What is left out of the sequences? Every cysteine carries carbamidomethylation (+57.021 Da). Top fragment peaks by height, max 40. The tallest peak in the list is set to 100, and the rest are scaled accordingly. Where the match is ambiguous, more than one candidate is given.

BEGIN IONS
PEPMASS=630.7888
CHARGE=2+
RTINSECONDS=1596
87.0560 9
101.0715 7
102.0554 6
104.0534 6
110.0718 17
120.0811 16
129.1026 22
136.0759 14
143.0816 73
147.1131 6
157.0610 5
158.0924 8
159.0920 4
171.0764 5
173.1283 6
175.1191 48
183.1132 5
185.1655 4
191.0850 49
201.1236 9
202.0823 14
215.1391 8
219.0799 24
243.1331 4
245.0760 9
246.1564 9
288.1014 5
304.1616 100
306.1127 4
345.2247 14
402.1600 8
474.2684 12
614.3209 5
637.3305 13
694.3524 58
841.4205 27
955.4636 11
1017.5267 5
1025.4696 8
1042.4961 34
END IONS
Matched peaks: y1 at 175.1191, y2 at 246.1564, y3 at 345.2247, y4 at 474.2684, y5 at 637.3305, y6 at 694.3524, y7 at 841.4205, y8 at 955.4636, y9 at 1042.4961, b2 at 219.0799, b3 at 306.1127, y1-NH3 at 158.0924, y9-NH3 at 1025.4696, b3-H2O at 288.1014, a2 at 191.0850, int SN at 202.0823, imm. N at 87.0560, imm. E at 102.0554, imm. M at 104.0534, imm. F at 120.0811, imm. Y at 136.0759
Candidate sequences:
1. SMSNFGYEVAR	almost certain
Modified residues: none
Molecular formula: C54H81N15O18S
Theoretical neutral mass: 1259.5605 Da
Error: +2.0 ppm
Backbone bonds with an ion: 9 of 10
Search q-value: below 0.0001
Source protein: Innexin (inx, A0A068Y4N3)
Taxon: Echinococcus multilocularis
Measured neutral mass: 1259.563 Da
Residues whose order the peaks leave open: S1-M2

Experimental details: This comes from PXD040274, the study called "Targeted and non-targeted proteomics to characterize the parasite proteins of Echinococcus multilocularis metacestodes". Derived from Echinococcus multilocularis. Conditions of this sample: material: metacestode vesicle tissue; method: nanoLC C18, Q Exactive, data-dependent label-free. Proteins were subjected to digestion with trypsin. How were the ions fragmented? By HCD.